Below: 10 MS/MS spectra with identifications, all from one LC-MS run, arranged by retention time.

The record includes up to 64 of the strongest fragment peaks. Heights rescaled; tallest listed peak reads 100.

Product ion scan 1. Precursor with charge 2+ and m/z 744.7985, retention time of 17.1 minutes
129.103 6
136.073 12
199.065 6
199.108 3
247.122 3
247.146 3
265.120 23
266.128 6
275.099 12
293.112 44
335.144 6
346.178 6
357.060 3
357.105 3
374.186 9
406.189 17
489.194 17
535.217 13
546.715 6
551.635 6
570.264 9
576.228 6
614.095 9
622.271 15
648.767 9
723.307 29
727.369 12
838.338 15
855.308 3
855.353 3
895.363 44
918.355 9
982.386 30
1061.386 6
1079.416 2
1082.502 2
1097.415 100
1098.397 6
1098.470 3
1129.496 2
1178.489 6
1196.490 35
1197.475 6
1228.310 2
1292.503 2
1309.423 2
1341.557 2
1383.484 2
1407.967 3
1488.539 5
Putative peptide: EYVDSGDTSEAC(cam)R [99%]
Calculated monoisotopic mass: 1487.5835 Da | Error: -0.7 ppm | Share of listed intensity explained: 71%
Peak labels:
Y immonium	136.07
a2	265.12
b2-H2O	275.10
b2	293.11
y2	335.14
y3	406.19
b4-H2O	489.19
b5-H2O	576.23
y5	622.27
y6	723.31
y7	838.34
y8	895.36
y9	982.39
y10-H2O	1079.42
y10	1097.42
y11-H2O	1178.49
y11	1196.49
y12-H2O	1341.56

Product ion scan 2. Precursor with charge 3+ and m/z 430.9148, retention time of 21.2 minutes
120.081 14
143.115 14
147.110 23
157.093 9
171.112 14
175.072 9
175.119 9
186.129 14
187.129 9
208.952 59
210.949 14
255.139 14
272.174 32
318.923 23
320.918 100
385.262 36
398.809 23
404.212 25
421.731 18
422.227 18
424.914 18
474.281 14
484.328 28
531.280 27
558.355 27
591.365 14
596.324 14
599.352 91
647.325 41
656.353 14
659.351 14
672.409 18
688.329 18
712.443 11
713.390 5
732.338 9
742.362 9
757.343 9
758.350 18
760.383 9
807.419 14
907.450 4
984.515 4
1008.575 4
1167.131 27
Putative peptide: HKQQGLDVIPR [99%]
Calculated monoisotopic mass: 1289.7204 Da | Error: +1.7 ppm | Share of listed intensity explained: 28%
Peak labels:
y1	175.12
y2	272.17
y3	385.26
b7++	404.21
precursor-H2O+++	424.91
y4	484.33
y5	599.35
y6	712.44
b7	807.42

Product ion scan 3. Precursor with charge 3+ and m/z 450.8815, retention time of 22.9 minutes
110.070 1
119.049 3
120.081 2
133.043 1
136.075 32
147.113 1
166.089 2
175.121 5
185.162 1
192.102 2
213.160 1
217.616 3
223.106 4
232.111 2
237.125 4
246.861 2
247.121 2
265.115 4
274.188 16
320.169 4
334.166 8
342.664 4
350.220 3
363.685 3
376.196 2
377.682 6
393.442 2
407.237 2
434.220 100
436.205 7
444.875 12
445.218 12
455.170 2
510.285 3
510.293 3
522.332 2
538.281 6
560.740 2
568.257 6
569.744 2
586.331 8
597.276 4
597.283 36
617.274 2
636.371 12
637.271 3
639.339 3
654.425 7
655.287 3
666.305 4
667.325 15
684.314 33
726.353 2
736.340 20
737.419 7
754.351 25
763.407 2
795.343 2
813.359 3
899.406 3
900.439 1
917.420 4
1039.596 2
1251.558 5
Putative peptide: VLHGMESYC(cam)VR [99%]
Calculated monoisotopic mass: 1349.6220 Da | Error: +0.5 ppm | Share of listed intensity explained: 75%
Peak labels:
H immonium	110.07
C(cam) immonium	133.04
Y immonium	136.08
y1	175.12
a2	185.16
b2	213.16
y3++	217.62
y2	274.19
b6++	334.17
y5++	342.66
b3	350.22
b7++	377.68
b4	407.24
y3	434.22
precursor-H2O+++	444.88
HGME internal	455.17
a5	510.29
b5	538.28
y9-H2O++	560.74
y9++	569.74
y4	597.28
y10-H2O++	617.27
y5-H2O	666.31
b6	667.33
y5	684.31
b7-H2O	736.34
b7	754.35
y6-H2O	795.34
y6	813.36
b8-H2O	899.41
b8	917.42
y10	1251.56

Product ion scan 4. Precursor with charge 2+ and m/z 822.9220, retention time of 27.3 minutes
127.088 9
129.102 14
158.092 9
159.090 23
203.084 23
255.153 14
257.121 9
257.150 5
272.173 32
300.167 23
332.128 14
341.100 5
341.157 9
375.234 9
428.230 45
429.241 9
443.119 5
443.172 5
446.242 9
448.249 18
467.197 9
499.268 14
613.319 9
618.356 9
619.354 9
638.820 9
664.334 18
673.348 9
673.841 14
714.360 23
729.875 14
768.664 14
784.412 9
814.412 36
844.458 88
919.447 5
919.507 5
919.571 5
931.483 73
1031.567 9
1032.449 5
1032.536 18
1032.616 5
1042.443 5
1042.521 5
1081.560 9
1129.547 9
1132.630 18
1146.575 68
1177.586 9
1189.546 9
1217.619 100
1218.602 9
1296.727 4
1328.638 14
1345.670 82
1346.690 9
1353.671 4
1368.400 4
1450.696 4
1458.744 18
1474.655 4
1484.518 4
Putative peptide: WLQANTSPEVAATTR [99%]
Calculated monoisotopic mass: 1643.8267 Da | Error: +1.6 ppm | Share of listed intensity explained: 70%
Peak labels:
y1-NH3	158.09
W immonium	159.09
a2	272.17
b2	300.17
b3	428.23
y4	448.25
b4	499.27
b5	613.32
y6	618.36
y13-H2O++	664.33
y13++	673.35
b6	714.36
y14++	729.88
precursor-NH3++	814.41
y8	844.46
y9	931.48
y10	1032.54
y11-NH3	1129.55
y11	1146.58
y12	1217.62
y13-NH3	1328.64
y13	1345.67
y14	1458.74

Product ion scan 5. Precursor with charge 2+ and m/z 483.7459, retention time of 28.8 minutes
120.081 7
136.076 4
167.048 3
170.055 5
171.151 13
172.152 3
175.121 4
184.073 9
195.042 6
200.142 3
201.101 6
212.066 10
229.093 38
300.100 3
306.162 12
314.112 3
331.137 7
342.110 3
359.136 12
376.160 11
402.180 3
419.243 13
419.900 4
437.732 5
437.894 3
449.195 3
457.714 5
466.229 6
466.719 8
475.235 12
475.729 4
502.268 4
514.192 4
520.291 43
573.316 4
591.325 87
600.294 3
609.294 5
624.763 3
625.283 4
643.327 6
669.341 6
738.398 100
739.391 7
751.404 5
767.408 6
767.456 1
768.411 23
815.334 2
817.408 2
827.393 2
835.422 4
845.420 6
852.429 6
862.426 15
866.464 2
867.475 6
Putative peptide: NNFATLMR [99%]
Calculated monoisotopic mass: 965.4753 Da | Error: +2.0 ppm | Share of listed intensity explained: 64%
Peak labels:
F immonium	120.08
y1	175.12
a2	201.10
b2-NH3	212.07
b2	229.09
y2	306.16
b3-NH3	359.14
b3	376.16
y3	419.24
precursor-NH3++	475.24
y4	520.29
y5-H2O	573.32
y5	591.33
b6-H2O	643.33
y6	738.40
y7-NH3	835.42
y7	852.43

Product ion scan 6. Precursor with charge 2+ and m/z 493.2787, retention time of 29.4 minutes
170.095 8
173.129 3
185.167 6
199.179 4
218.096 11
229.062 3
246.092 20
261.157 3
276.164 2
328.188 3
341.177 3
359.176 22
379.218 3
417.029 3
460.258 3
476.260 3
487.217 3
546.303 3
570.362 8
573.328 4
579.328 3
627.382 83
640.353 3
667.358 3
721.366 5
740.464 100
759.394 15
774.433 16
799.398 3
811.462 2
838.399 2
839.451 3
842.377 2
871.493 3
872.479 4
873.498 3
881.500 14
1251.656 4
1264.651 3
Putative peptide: NMLGGPLGVK [99%]
Calculated monoisotopic mass: 984.5426 Da | Error: +0.2 ppm | Share of listed intensity explained: 65%
Peak labels:
a2	218.10
b2-NH3	229.06
b2	246.09
b3	359.18
y6	570.36
y7	627.38
y8	740.46
b9	839.45
y9	871.49

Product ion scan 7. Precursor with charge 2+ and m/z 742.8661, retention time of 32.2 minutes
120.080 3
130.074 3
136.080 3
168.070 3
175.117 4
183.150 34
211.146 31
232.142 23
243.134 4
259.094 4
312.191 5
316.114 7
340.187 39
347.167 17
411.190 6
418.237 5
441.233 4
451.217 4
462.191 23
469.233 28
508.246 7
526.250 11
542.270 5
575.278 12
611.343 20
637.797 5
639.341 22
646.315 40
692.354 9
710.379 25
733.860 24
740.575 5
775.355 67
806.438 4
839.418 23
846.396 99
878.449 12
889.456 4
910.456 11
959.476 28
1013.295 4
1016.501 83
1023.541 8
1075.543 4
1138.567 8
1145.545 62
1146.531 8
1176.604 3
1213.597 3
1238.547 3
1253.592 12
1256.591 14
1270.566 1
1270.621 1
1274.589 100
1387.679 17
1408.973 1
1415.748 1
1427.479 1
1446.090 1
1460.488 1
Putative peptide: PLEEGLAEAIDDGR [90%]
Calculated monoisotopic mass: 1483.7155 Da | Error: +1.5 ppm | Share of listed intensity explained: 92%
Peak labels:
y1	175.12
a2	183.15
b2	211.15
y2	232.14
LE internal	243.13
EE internal	259.09
a3	312.19
EEG internal	316.11
b3	340.19
y3	347.17
a4	441.23
b4-H2O	451.22
y4	462.19
b4	469.23
b5-H2O	508.25
b5	526.25
y5	575.28
a6	611.34
y12++	637.80
b6	639.34
y6	646.32
b7-H2O	692.35
b7	710.38
precursor-H2O++	733.86
y7	775.36
b8	839.42
y8	846.40
b9	910.46
y9	959.48
y10	1016.50
b10	1023.54
b11	1138.57
y11	1145.55
b12	1253.59
y12-H2O	1256.59
y12	1274.59
y13	1387.68

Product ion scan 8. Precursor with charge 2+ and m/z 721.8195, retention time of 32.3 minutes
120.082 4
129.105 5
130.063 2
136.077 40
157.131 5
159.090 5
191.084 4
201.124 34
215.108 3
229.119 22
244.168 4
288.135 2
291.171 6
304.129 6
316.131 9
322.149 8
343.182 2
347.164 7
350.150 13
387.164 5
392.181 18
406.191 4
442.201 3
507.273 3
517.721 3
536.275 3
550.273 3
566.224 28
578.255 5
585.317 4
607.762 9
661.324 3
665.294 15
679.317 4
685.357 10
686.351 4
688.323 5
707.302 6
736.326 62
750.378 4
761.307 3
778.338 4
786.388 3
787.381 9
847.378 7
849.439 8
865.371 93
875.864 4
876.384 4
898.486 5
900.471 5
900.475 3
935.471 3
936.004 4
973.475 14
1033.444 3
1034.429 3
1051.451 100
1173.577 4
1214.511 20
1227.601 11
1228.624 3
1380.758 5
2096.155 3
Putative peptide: DLYWEAVC(cam)DGSK [99%]
Calculated monoisotopic mass: 1441.6184 Da | Error: +4.2 ppm | Share of listed intensity explained: 73%
Peak labels:
Y immonium	136.08
W immonium	159.09
a2	201.12
b2	229.12
WE-CO internal	288.14
y3	291.17
WE internal	316.13
YW internal	350.15
WEA internal	387.16
b3	392.18
y4	406.19
y9-NH3++	517.72
y5	566.22
b4	578.26
y10++	607.76
y6	665.29
b5	707.30
y7	736.33
b6	778.34
y8	865.37
y9-H2O	1033.44
y9-NH3	1034.43
y9	1051.45
y10	1214.51

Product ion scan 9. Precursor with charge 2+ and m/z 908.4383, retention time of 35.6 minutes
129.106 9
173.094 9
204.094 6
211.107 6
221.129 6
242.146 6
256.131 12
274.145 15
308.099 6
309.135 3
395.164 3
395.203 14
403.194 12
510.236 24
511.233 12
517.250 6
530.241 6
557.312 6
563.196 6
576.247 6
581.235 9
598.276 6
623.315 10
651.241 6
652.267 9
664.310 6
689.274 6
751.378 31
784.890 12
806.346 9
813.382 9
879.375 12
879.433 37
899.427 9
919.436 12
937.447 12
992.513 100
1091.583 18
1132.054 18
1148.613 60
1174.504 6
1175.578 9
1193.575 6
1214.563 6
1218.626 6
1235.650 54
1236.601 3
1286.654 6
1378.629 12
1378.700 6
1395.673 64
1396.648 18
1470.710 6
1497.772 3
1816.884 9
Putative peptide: TATFC(cam)SGVLQQLDYGR [99%]
Calculated monoisotopic mass: 1814.8621 Da | Error: -0.0 ppm | Share of listed intensity explained: 70%
Peak labels:
b2	173.09
b3-H2O	256.13
b3	274.15
y3	395.20
b4-H2O	403.19
y4	510.24
b5	581.24
y5	623.32
y6	751.38
b8-H2O	806.35
y14-H2O++	813.38
y7	879.43
precursor-H2O++	899.43
b9-H2O	919.44
b9	937.45
y8	992.51
y9	1091.58
y10	1148.61
b11	1193.58
y11-NH3	1218.63
y11	1235.65
y12-NH3	1378.63
y12	1395.67

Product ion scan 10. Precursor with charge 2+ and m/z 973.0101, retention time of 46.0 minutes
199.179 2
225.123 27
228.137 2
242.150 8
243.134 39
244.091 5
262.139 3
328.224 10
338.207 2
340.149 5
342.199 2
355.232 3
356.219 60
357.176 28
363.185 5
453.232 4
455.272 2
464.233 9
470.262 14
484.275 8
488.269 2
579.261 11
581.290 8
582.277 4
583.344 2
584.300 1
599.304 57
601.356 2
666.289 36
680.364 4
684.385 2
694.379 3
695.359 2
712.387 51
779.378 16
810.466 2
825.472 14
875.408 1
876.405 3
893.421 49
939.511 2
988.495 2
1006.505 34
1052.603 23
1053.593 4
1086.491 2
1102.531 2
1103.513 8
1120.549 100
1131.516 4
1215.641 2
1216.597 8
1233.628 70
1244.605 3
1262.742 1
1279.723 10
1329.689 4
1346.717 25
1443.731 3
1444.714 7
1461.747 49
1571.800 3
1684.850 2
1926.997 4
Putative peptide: (ac)-SLLQDLLNLNLSDTTDK [99%]
Calculated monoisotopic mass: 1944.0052 Da | Error: +0.3 ppm | Share of listed intensity explained: 94%
Peak labels:
b2-H2O	225.12
LQ internal	242.15
b2	243.13
QD internal	244.09
y2	262.14
a3	328.22
b3-H2O	338.21
DLL internal	342.20
LLQ internal	355.23
b3	356.22
LQD internal	357.18
y3	363.19
y4	464.23
LLQD internal	470.26
b4	484.28
y5	579.26
b5-H2O	581.29
b5-NH3	582.28
b5	599.30
y6	666.29
b6-H2O	694.38
b6-NH3	695.36
b6	712.39
y7	779.38
b7	825.47
y8-H2O	875.41
y8-NH3	876.41
y8	893.42
b8	939.51
y9-H2O	988.50
y9	1006.51
b9	1052.60
y10-H2O	1102.53
y10-NH3	1103.51
y10	1120.55
y11-NH3	1216.60
y11	1233.63
b11	1279.72
y12-NH3	1329.69
y12	1346.72
y13-H2O	1443.73
y13-NH3	1444.71
y13	1461.75
y14-H2O	1571.80

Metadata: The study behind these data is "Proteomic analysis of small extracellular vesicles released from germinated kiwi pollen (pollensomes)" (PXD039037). Sample species: Actinidia chinensis. Extracellular vesicles (pollensomes) were isolated from the medium of kiwi pollen germinated in vitro and profiled by proteomics. The aim was to characterise the vesicle proteome and its markers such as ALIX homolog. Experimental condition: material: extracellular vesicles from pollen; treatment: germinated pollen; medium: germination medium (10% sucrose, boric acid, calcium nitrate). The sample was digested using trypsin. What were the spectra measured on? TripleTOF 6600.